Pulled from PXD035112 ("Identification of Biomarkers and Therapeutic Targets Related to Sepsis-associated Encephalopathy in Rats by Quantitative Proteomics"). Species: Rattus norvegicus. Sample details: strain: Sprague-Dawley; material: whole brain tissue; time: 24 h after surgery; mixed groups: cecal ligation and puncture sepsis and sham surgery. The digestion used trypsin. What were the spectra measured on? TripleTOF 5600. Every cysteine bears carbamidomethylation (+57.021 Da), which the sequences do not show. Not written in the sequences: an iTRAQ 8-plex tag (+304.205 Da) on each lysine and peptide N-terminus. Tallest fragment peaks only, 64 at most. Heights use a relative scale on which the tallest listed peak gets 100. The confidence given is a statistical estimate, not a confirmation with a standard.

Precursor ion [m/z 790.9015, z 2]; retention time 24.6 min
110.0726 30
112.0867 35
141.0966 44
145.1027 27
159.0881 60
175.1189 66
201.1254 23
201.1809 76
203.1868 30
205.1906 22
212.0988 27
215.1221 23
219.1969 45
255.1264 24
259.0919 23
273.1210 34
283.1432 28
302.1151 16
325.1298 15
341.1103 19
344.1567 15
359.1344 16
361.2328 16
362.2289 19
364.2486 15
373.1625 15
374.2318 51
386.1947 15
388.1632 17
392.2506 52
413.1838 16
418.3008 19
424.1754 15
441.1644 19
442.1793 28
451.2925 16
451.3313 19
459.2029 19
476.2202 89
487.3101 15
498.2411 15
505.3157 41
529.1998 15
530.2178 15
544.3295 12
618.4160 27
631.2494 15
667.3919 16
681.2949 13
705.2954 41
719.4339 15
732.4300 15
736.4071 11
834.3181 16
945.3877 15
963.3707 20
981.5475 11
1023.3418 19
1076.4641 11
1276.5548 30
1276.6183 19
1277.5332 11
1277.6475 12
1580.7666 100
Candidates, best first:
1. SLIEEGGDWDR: 99%
PTMs: only the fixed ones
Molecular formula: C61[13C]7H105N18[15N]O24
Theoretical neutral mass: 1579.7785 Da
Intensity explained: 29%
Bonds covered: 6 of 10
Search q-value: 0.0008
From protein: 26S proteasome non-ATPase regulatory subunit 6 (Psmd6, Q6PCT9)
Protein positions: 166-176
Precursor neutral mass: 1579.788 Da
Annotated peaks:
  175.1189 y1
  476.2202 y3
  705.2954 y6
  963.3707 y8
  1076.4641 y9
  392.2506 b1
  618.4160 b3
  273.1210 y2-NH3
  459.2029 y3-NH3
  631.2494 y5-NH3
  945.3877 y8-H2O
  530.2178 y9-NH3(2+)
  487.3101 b2-H2O
  364.2486 a1
  359.1344 int(GDW)
  112.0867 R-NH3 immonium